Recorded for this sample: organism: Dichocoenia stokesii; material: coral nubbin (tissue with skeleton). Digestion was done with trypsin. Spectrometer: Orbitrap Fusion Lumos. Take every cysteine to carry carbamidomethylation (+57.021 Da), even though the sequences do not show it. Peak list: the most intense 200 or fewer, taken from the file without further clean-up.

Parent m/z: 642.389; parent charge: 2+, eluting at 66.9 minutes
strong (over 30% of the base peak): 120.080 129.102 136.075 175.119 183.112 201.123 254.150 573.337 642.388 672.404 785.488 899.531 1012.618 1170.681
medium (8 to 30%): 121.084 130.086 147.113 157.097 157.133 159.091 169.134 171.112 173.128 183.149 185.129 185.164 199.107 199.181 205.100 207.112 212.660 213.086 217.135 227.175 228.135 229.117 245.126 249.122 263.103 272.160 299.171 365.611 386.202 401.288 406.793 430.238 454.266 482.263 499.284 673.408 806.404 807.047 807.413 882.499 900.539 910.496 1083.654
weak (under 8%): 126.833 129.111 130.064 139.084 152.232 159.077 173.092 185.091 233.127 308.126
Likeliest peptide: ISALNIVGDLLR (0.99)
Modified residues: none; Bonds covered: 9 of 11; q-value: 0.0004; Order not shown by the fragments: G8-D9
Peaks accounted for: 175.119 -> y1, 401.288 -> y3, 573.337 -> y5, 672.404 -> y6, 785.488 -> y7, 899.531 -> y8, 1012.618 -> y9, 1083.654 -> y10, 1170.681 -> y11, 201.123 -> b2, 272.160 -> b3, 499.284 -> b5, 882.499 -> y8-NH3, 183.112 -> b2-H2O, 254.150 -> b3-H2O, 482.263 -> b5-NH3, 173.128 -> a2, 642.388 -> prec 2+, 129.102 -> int VG-CO, 157.097 -> int VG, 157.133 -> int AL-CO, 159.077 -> int SA, 185.129 -> int AL, 199.181 -> int LL-CO, 227.175 -> int LL, 228.135 -> int LN, 229.117 -> int DL, 299.171 -> int ALN, 386.202 -> int SALN, 673.408 -> y6 M+1, 900.539 -> y8 M+1